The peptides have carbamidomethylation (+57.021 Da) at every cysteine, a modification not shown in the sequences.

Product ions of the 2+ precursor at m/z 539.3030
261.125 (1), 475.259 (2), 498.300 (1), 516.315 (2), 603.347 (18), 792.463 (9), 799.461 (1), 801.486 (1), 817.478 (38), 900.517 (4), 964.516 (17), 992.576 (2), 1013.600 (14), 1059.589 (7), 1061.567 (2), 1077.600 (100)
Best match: IM(ox)K(hib)SEVLR
Estimated confidence: very likely
Competing matches: none in contention
Intensity explained: 84% | Bonds covered: 4 of 7 | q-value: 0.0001 | Source protein: 26S proteasome regulatory subunit 6A (Psmc3, O88685) | Observed mass: 1076.591 Da | Order not shown by the fragments: E5-R8
Ion assignments: {"b2": 261.125, "b3": 475.259, "y4-18": 498.300, "y4": 516.315, "y5": 603.347, "y6-18": 799.461, "y6": 817.478, "y7-64": 900.517, "y7": 964.516, "precursor": 1077.600}

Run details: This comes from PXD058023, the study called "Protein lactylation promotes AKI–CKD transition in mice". The biological material was derived from Mus musculus. Conditions of this sample: material: kidney. The digestion used trypsin. Note that the instrument was timsTOF Pro. The peak lists were processed by MaxQuant, which moves fragments of known charge to their 1+ m/z.